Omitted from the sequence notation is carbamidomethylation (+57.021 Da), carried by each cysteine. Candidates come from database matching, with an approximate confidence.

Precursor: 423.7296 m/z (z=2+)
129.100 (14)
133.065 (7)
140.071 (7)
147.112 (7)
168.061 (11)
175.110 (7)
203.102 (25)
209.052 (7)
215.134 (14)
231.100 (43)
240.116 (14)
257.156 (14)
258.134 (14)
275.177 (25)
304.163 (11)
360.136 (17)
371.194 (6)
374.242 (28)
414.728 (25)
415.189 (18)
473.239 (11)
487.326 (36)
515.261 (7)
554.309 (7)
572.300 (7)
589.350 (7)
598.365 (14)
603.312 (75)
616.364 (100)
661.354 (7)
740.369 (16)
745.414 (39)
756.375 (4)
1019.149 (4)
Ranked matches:
1) TEEIVQK | very strong, 99%
Modifications: none
Mass error: -5.7 ppm
Bond coverage: 6 of 6
Precursor neutral mass: 845.445 Da
Ion assignments: y(1)-H2O (129.100), y(1) (147.112), a(2) (203.102), b(2) (231.100), y(2) (275.177), b(3) (360.136), y(3) (374.242), precursor-H2O^2 (414.728), b(4) (473.239), y(4) (487.326), b(5) (572.300), y(5)-H2O (598.365), y(5) (616.364), y(6) (745.414)

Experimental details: The digest was prepared with trypsin.